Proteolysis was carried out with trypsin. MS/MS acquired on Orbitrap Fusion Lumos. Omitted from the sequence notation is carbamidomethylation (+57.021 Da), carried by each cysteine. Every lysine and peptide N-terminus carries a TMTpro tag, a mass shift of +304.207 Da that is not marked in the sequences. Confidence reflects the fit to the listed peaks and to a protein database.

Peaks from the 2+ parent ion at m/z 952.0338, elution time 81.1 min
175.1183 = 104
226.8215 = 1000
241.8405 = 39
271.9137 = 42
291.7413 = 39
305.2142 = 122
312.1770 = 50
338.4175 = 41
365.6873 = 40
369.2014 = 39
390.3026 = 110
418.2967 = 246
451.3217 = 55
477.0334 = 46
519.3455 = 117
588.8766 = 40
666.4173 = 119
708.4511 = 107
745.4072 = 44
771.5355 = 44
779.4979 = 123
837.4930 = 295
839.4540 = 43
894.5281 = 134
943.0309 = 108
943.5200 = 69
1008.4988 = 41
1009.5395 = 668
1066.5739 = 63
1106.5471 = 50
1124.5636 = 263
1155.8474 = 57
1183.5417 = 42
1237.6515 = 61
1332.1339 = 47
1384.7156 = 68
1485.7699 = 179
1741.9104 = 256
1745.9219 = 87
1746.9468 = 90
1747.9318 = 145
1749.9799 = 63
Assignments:
- 175.12: y1
- 312.18: y2
- 708.45: y6
- 837.49: y7
- 1009.54: y9
- 1124.56: y10
- 1237.65: y11
- 1384.72: y12
- 1485.77: y13
- 418.30: b1
- 519.35: b2
- 666.42: b3
- 779.50: b4
- 894.53: b5
- 1066.57: b7
- 1106.55: y10-H2O
- 390.30: a1
- 943.03: p-H2O++
- 943.52: p-NH3++
- 305.21: intact tag
Candidate: ITFIDGDEGILLHR (firm, 99%)
Theoretical neutral mass: 1902.0536 Da; Precursor mass error: -0.3 ppm; Bond coverage: 9 of 13; Measured neutral mass: 1902.053 Da; Stretches of unproven order: G6-D7, G9-L12